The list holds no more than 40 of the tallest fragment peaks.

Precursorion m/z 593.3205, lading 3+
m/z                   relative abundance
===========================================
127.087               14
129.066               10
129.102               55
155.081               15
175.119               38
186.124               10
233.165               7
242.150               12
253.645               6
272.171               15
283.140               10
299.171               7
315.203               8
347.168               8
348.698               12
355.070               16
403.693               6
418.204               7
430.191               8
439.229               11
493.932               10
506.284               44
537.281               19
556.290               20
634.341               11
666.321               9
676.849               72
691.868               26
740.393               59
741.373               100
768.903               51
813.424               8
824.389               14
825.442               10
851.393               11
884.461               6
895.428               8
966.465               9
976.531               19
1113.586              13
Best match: GALGPPTAHGATLQPHPR [almost certain, 99%]
Modifications: none; Chemical formula: C78H124N26O22; Monoisotopic mass: 1776.9383 Da; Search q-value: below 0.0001; From protein: Thyroid receptor-interacting protein 6 (Trip6, Q9Z1Y4); Position in protein: 26-43; Neutral mass: 1776.940 Da; Residues the ladder does not order: G1-A2, P6-A8, G10-L13, P15-H16
Fragment matches: 127.087: int(GP-CO) | 129.066: b2 | 155.081: int(GP) | 175.119: y1 | 242.150: b3 | 253.645: y4++ | 272.171: y2 | 299.171: b4 | 506.284: y4 | 634.341: y5 | 676.849: b15-NH3++ | 691.868: y13++ | 740.393: y14++ | 768.903: y15++ | 825.442: y16++ | 976.531: y9 | 1113.586: y10
Apparently also in the isolation window: RGPPEETGAAVFDHPAK (3+, m/z 593.63): 315.203: y3 | 537.281: b5 | 666.321: b6 | 813.424: y7 | 824.389: b8 | 884.461: y8 | 895.428: b9 | 966.465: b10

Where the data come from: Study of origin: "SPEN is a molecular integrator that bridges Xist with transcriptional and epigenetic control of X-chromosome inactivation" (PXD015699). Species of origin: Mus musculus. Nuclear extracts from 50 million cells, sonication and Benzonase digestion, overnight GFP-trap magnetic agarose immunoprecipitation, five washes. Conditions of this sample: material: nuclear extract; extract: GFP-trap immunoprecipitate. Proteolytic enzyme: trypsin. The instrument was Q Exactive HF-X, and the fragmentation method was HCD.